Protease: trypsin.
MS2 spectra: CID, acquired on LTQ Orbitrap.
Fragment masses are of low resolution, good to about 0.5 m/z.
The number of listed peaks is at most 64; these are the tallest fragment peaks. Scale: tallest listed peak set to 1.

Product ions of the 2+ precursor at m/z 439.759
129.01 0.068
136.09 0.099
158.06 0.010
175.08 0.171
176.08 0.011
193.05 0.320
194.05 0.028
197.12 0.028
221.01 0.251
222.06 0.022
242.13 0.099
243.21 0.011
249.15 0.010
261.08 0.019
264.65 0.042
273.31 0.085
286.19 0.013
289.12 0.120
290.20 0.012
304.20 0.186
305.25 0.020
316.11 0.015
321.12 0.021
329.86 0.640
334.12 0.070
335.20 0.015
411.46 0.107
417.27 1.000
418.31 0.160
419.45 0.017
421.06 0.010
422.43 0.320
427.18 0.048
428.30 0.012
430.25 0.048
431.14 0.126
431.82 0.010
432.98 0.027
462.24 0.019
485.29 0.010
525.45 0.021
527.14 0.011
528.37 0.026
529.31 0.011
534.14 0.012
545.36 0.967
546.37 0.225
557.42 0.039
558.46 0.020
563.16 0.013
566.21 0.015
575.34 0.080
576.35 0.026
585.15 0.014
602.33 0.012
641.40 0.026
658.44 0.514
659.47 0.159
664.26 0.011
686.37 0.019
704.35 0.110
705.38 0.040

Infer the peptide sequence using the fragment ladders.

Precursor neutral mass is 877.503 Da (m/z 439.759, charge state 2+).

Starting from water plus a proton (19.018), the y series reads from the C-terminus:
y1 175.08: +156.06 = R
y2 304.20: +129.12 = E
y3 417.27: +113.07 = L/I
y4 545.36: +128.09 = K/Q
y5 658.44: +113.08 = L/I
End of the y ladder to MH+: 220.07 = possibly G + Y (order not shown)

The b-ion series, read from the N-terminus, with a start of 1.007 (one proton):
b2 221.01: +220.00 = possibly G + Y (order not shown)
b3 334.12: +113.11 = L/I
b5 575.34: +241.22 = possibly K/Q + L/I (order not shown)
b6 704.35: +129.01 = E
The whole peptide (MH+ - H2O) lies 156.15 above the last b ion, matching R

What the steps support is [gap 220.00]L(K/Q)LER; they leave the rest open. Leu and Ile weigh the same, so both are written L.

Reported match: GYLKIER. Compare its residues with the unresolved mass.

220.00 = GY (calculated 220.085)
Calculated mass 877.502 Da; observed 877.503 Da.

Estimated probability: 0.99
Explained peaks: 417.27 -> y3 | 545.36 -> y4 | 329.86 -> y5++ | 658.44 -> y5 | 193.05 -> a2 | 221.01 -> b2 | 546.37 -> y4 M+1 | 304.20 -> y2 | 175.08 -> y1 | 418.31 -> y3 M+1 | 659.47 -> y5 M+1 | 704.35 -> b6 | 411.46 -> y6++ | 136.09 -> immonium Y | 273.31 -> y4++ | 575.34 -> b5 | 334.12 -> b3 | 705.38 -> b6 M+1 | 557.42 -> b5-H2O | 641.40 -> y5-NH3 | 528.37 -> y4-NH3 | 576.35 -> b5 M+1 | 529.31 -> y4-NH3 M+1